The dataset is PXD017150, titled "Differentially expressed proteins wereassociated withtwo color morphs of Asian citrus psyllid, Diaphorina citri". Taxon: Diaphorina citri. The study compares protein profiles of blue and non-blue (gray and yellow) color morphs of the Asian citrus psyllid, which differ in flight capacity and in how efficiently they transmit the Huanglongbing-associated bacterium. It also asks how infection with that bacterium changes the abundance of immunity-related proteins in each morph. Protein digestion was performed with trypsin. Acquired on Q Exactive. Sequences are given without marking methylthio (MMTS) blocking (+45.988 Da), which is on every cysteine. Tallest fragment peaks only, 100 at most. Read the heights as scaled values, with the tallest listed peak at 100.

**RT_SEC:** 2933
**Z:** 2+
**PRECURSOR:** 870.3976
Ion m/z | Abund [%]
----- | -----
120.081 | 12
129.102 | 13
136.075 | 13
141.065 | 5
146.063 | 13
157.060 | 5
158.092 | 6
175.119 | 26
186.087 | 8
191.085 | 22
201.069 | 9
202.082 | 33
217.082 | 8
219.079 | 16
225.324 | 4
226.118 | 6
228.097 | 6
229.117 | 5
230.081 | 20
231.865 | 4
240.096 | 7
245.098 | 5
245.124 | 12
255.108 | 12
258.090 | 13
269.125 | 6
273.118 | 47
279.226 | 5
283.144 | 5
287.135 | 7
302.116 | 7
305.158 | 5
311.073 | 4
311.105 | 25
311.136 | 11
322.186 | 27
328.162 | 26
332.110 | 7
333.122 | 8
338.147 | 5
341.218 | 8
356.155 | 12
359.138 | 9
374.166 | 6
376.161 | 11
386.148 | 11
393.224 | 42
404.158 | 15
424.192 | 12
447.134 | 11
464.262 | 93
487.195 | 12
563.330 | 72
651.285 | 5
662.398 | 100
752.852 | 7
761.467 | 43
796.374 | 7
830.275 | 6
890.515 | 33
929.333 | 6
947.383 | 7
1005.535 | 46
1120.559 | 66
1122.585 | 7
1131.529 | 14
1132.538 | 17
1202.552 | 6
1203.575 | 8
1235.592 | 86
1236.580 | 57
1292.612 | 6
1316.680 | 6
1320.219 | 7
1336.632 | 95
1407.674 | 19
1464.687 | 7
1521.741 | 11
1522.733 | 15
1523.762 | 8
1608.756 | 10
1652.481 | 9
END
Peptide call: MSGGATDDDEVVVAAFR - very strong
Formula: C72H114N20O28S
Monoisotopic mass: 1738.7832 Da
Precursor error: -1.5 ppm
Explained intensity: 69%
Cleavages seen: 16 of 16
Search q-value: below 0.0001
Protein: Myosin regulatory light chain 2 (LOC103515034, A0A3Q0J580)
Location: 54-70
Protein's organism: Diaphorina citri
Observed mass: 1738.781 Da
Stretches of unproven order: none
Fragment matches:
175.119 y1
322.186 y2
393.224 y3
464.262 y4
563.330 y5
662.398 y6
761.467 y7
890.515 y8
1005.535 y9
1120.559 y10
1235.592 y11
1336.632 y12
1407.674 y13
1464.687 y14
1608.756 y16
219.079 b2
333.122 b4
404.158 b5
158.092 y1-NH3
305.158 y2-NH3
752.852 y15-NH3++
201.069 b2-H2O
258.090 b3-H2O
386.148 b5-H2O
487.195 b6-H2O
191.085 a2
186.087 int GGA
202.082 int SGG
217.082 int TD
229.117 int EV
273.118 int SGGA
287.135 int GGAT
332.110 int TDD
341.218 int VVAA
447.134 int TDDD
120.081 immonium F